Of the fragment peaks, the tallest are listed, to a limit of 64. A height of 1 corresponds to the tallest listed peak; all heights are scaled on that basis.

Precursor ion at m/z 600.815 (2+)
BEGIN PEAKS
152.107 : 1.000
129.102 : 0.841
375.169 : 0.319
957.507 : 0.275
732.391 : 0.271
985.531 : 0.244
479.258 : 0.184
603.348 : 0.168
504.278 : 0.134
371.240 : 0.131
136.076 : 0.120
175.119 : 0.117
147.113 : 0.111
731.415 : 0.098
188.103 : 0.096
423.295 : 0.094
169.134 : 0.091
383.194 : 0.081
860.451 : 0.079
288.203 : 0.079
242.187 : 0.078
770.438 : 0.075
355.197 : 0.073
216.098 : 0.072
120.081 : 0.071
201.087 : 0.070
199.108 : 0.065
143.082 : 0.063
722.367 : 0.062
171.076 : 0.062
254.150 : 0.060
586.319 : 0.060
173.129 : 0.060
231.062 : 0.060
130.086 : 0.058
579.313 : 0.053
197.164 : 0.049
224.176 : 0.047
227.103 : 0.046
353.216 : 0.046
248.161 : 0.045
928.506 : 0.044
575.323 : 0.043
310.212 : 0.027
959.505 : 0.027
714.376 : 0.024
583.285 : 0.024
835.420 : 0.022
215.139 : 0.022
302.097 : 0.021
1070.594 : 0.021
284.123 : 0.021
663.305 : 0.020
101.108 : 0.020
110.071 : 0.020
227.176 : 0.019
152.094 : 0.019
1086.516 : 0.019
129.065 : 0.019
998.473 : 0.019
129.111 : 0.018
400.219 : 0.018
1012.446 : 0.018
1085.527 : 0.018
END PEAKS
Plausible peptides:
1) NTGK(+68.03)EVSEIR (confidence 99%)
Mods: crotonylation on K4
Formula: C50H85N15O19
Matched intensity: 23%
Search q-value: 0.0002
Protein: Protein GnsA (gnsA, P0AC92)
Protein positions: 28-37
Species: Escherichia coli
Precursor neutral mass: 1199.615 Da
Assignments: y1 +R at 175.119, y2 +I at 288.203, y4 +SE at 504.278, y5 +V at 603.348, y6 +E at 732.391, y7 +K(+68.03) at 928.506, y8 +G at 985.531, b2 +NT at 216.098, y3-NH3 at 400.219, y5-NH3 at 586.319, y6-H2O at 714.376, a2 at 188.103, int TGK(+68.03) at 355.197, int GK(+68.03)E at 383.194

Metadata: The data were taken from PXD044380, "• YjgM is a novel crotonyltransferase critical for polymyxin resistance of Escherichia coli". The sample derives from Escherichia coli. Experimental condition: material: whole-cell protein; genotype: wild type; extract: crotonyl-lysine peptide enrichment. The proteins underwent trypsin digestion. The instrument was Q Exactive, and the fragmentation method was HCD.